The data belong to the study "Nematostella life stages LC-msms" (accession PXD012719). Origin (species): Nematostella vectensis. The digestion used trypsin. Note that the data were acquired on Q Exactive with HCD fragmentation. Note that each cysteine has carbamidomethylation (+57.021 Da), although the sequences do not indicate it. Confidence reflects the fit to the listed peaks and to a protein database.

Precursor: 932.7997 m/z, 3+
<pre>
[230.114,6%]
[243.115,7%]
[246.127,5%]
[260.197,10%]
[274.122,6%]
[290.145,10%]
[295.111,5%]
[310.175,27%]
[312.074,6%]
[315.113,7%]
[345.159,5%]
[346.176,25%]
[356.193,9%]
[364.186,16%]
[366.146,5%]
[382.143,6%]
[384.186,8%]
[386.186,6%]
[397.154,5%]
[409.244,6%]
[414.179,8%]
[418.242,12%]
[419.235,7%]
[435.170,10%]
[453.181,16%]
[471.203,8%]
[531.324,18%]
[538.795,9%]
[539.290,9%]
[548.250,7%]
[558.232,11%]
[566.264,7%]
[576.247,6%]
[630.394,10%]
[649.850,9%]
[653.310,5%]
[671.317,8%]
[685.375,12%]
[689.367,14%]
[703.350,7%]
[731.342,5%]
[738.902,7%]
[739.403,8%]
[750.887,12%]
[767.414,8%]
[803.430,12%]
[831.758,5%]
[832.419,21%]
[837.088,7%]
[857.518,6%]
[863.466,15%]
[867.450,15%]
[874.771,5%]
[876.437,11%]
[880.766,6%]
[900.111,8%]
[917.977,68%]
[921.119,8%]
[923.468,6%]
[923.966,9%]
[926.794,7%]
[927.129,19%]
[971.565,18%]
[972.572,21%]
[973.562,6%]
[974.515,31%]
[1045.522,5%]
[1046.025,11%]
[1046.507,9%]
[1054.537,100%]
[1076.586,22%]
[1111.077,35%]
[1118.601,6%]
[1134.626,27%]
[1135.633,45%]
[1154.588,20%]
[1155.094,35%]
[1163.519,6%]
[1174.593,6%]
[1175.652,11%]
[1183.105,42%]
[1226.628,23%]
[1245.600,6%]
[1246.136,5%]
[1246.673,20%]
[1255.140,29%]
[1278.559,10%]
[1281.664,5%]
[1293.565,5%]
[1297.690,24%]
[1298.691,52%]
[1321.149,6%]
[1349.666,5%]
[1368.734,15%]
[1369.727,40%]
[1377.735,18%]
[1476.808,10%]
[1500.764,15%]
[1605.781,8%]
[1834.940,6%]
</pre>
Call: VGMGSGSICITQEVMAVGRPQGTAVYK [99%]
Modifications: only the fixed ones; Calculated monoisotopic mass: 2795.3768 Da; Precursor error: +0.2 ppm; Explained intensity: 52%; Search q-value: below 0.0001
Peak assignments: 1054.537 (y19^2) | 917.977 (y17^2) | 1183.105 (y22^2) | 1111.077 (y20^2) | 1155.094 (y21^2 M+1) | 974.515 (y18^2) | 1255.140 (y24^2) | 310.175 (y2) | 1226.628 (y23^2) | 1076.586 (y10) | 1246.673 (y12) | 1154.588 (y21^2) | 927.129 (p-17^3) | 1377.735 (y13) | 867.450 (y16^2) | 863.466 (y8) | 689.367 (y13^2) | 803.430 (y15^2) | 1046.025 (y19-17^2) | 558.232 (b7-18) | 1175.652 (y11) | 1476.808 (y14) | 538.795 (y10^2) | 671.317 (b8-18) | 384.186 (internal-PQGT) | 471.203 (b6-18) | 739.403 (y14^2 M+1) | 414.179 (b5-18) | 837.088 (y24^3) | 738.902 (y14^2) | 926.794 (p-18^3) | 548.250 (a7) | 274.122 (internal-IC) | 409.244 (y3) | 1174.593 (y22-17^2) | 880.766 (y25^3) | 1834.940 (y17) | 576.247 (b7) | 230.114 (internal-TQ) | 246.127 (internal-IC-28) | 1246.136 (y24-18^2) | 1045.522 (y19-18^2) | 345.159 (b4)
Looks chimeric with: LSYMAYYNNLVLKDR [z=2] - 290.145 (y2) | 364.186 (b3) | 418.242 (y3) | 531.324 (y4) | 566.264 (b5) | 630.394 (y5) | 857.518 (y7) | 971.565 (y8) | 1134.626 (y9) | 1297.690 (y10) | 1368.734 (y11)